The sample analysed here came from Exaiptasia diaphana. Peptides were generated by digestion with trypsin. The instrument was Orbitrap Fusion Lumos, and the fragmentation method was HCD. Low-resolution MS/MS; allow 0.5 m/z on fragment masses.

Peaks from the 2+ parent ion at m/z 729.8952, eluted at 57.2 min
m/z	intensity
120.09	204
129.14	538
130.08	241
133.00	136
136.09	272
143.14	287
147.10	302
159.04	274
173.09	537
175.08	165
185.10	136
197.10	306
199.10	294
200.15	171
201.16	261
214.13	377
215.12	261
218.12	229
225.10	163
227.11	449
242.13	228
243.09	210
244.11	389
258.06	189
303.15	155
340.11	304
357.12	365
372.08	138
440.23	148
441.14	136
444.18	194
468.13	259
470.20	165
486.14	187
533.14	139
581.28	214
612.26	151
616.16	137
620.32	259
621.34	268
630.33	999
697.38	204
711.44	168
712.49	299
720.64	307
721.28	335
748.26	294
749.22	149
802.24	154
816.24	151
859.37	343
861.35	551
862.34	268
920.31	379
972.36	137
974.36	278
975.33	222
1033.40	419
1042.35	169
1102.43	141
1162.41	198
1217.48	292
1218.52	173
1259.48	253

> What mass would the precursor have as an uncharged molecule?
Neutral mass: 1457.776 Da; formula: (m/z − 1.00728) × 2.

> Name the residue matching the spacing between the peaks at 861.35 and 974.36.
The observed gap, 113.01, agrees with the residue mass of leucine or isoleucine (L/I), 113.08.

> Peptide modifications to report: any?
No, there is none to report.

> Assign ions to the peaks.
  147.10 y1
  303.15 y3
  533.14 y5
  620.32 y6
  748.26 y7
  861.35 y8
  974.36 y9
  1102.43 y10
  1217.48 y11
  242.13 b2
  357.12 b3
  711.44 b6
  225.10 b2-NH3
  340.11 b3-NH3
  468.13 b4-NH3
  581.28 b5-NH3
  214.13 a2
  720.64 p-H2O++
  749.22 y7 isotope
  862.34 y8 isotope
  1218.52 y11 isotope

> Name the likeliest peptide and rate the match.
QIDQLLQSTEGVK
Confidence: 0.99